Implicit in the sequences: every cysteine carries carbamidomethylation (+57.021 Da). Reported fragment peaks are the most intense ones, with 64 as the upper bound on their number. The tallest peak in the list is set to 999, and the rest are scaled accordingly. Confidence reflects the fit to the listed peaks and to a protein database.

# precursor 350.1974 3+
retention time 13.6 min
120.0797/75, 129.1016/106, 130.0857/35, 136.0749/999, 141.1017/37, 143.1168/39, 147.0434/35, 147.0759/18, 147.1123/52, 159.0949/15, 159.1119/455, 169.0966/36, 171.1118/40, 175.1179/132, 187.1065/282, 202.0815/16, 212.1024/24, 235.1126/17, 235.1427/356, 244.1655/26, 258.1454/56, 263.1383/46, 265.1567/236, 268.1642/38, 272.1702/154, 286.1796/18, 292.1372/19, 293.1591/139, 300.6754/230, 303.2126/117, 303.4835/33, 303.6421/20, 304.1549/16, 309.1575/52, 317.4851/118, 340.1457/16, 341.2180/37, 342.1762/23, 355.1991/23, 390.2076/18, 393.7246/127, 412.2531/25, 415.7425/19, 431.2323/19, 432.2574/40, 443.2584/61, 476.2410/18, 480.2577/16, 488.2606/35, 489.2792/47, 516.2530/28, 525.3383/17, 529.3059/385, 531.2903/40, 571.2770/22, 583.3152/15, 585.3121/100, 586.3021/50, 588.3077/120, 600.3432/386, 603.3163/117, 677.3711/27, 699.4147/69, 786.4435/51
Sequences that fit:
- YVSVAPEKR: firm
Theoretical neutral mass: 1047.5713 Da
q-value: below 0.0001
From protein: Lipase_3 domain-containing protein (CELE_W06B4.1, Q23196)
Protein positions: 130-138
Residues the ladder does not order: none
Peak annotations:
120.0797/75 ?, 129.1016/106 ?, 130.0857/35 ?, 136.0749/999 Imm-Y, 141.1017/37 int. AP-CO, 143.1168/39 int. VA-CO, 147.0434/35 ?, 147.0759/18 ?, 147.1123/52 ?, 159.0949/15 ?, 159.1119/455 int. VS-CO, 169.0966/36 int. AP, 171.1118/40 int. VA, 175.1179/132 y1, 187.1065/282 int. VS, 202.0815/16 ?, 212.1024/24 ?, 235.1126/17 ?, 235.1427/356 a2, 244.1655/26 ?, 258.1454/56 int. EK, 263.1383/46 b2, 265.1567/236 y4^2+, 268.1642/38 int. VAP, 272.1702/154 ?, 286.1796/18 ?, 292.1372/19 ?, 293.1591/139 ?, 300.6754/230 y5^2+, 303.2126/117 y2, 303.4835/33 ?, 303.6421/20 ?, 304.1549/16 ?, 309.1575/52 ?, 317.4851/118 ?, 340.1457/16 ?, 341.2180/37 ?, 342.1762/23 ?, 355.1991/23 ?, 390.2076/18 ?, 393.7246/127 y7^2+, 412.2531/25 ?, 415.7425/19 ?, 431.2323/19 ?, 432.2574/40 y3, 443.2584/61 y8^2+, 476.2410/18 ?, 480.2577/16 ?, 488.2606/35 ?, 489.2792/47 ?, 516.2530/28 ?, 525.3383/17 ?, 529.3059/385 y4, 531.2903/40 ?, 571.2770/22 ?, 583.3152/15 y5-NH3, 585.3121/100 ?, 586.3021/50 ?, 588.3077/120 ?, 600.3432/386 y5, 603.3163/117 ?, 677.3711/27 ?, 699.4147/69 y6, 786.4435/51 y7

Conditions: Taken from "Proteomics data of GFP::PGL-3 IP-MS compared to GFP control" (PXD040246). The sample under study is from Caenorhabditis elegans. The sample: material: embryos; treatment: heat stress (26 °C); extract: GFP-Trap immunoprecipitation. The digest was prepared with trypsin. The measurements used Orbitrap Exploris 480 as the mass spectrometer and HCD for fragmentation.